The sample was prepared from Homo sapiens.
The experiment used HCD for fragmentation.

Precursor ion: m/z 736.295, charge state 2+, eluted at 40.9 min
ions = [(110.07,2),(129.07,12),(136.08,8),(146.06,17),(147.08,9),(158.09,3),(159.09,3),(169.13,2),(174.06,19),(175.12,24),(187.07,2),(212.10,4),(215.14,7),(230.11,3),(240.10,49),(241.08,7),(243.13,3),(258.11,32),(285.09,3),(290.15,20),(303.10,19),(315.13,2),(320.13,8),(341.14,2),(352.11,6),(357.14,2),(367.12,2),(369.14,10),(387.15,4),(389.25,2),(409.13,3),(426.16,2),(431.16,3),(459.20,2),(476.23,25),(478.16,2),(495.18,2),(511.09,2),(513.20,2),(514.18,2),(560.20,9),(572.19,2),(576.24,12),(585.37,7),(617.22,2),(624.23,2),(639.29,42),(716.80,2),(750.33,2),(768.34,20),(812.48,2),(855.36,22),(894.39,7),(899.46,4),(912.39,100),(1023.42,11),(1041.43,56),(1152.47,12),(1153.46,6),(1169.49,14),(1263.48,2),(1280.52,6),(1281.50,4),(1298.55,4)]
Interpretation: [+42.0106]-MEQEGSEYWDR
Estimated probability: 99%
Alternative assignments: none
Molecular formula: C62H86N16O24S; Calculated mass: 1470.5722 Da; Explained intensity: 84%; Order not fixed by the main ion series: none
Annotation:
| m/z | ion |
|---|---|
| 136.08 | Y immonium |
| 146.06 | a1 |
| 158.09 | y1-NH3 |
| 159.09 | W immonium |
| 174.06 | b1 |
| 175.12 | y1 |
| 187.07 | int EG |
| 230.11 | int EQ-CO |
| 240.10 | int EQ-H2O |
| 258.11 | int EQ |
| 285.09 | b2-H2O |
| 290.15 | y2 |
| 303.10 | b2 |
| 315.13 | int QEG |
| 369.14 | int EQE-H2O |
| 387.15 | int EQE |
| 431.16 | b3 |
| 459.20 | y3-NH3 |
| 476.23 | y3 |
| 560.20 | b4 |
| 576.24 | y9-H2O++ |
| 617.22 | b5 |
| 639.29 | y4 |
| 750.33 | y5-H2O |
| 768.34 | y5 |
| 855.36 | y6 |
| 894.39 | y7-H2O |
| 912.39 | y7 |
| 1023.42 | y8-H2O |
| 1041.43 | y8 |
| 1152.47 | y9-NH3 |
| 1169.49 | y9 |
| 1280.52 | y10-H2O |
| 1281.50 | y10-NH3 |
| 1298.55 | y10 |